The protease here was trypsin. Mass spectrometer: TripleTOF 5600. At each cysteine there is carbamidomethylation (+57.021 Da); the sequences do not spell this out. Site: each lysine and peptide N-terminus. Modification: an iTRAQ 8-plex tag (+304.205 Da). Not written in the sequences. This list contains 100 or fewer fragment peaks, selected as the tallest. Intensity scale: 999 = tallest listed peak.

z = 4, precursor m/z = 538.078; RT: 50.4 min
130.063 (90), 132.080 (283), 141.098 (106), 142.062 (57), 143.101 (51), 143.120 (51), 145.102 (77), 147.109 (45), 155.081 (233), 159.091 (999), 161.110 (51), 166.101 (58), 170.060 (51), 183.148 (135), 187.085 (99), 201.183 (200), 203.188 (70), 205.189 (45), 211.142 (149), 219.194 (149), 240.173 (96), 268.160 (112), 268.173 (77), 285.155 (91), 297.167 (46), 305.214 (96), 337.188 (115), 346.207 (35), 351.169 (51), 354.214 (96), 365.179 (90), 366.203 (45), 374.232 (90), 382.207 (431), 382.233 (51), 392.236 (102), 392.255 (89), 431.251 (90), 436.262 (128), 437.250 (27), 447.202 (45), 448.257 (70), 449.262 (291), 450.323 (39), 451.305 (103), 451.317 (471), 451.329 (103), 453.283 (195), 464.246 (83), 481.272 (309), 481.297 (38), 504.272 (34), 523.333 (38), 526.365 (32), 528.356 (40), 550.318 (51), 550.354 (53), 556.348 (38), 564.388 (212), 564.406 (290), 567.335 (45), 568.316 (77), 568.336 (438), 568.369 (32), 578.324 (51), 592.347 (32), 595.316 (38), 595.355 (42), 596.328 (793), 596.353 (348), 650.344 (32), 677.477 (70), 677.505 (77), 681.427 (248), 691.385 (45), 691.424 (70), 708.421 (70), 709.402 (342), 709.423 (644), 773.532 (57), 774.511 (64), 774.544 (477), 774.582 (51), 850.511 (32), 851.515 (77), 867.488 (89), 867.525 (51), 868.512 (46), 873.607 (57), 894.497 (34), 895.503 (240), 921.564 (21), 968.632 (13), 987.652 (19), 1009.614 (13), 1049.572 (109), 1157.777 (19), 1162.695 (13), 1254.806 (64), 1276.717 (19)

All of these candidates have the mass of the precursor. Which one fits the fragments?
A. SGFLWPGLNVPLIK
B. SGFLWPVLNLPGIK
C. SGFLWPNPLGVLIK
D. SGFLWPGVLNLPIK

Pick A, SGFLWPGLNVPLIK.

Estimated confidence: 0.99
Fragment assignments: internal PG (155.081), Imm-W (159.091), internal PL-CO (183.148), internal PL (211.142), internal GLN (285.155), tag ion (305.214), internal PGLN (382.207), b2-H2O (431.251), b2 (449.262), y1 (451.317), y2 (564.406), a3 (568.336), b3-H2O (578.324), b3 (596.328), y3 (677.477), a4 (681.427), b4 (709.423), y4 (774.544), y5 (873.607), b5 (895.503), y6 (987.652), b7 (1049.572), y8 (1157.777), y9 (1254.806), b9 (1276.717)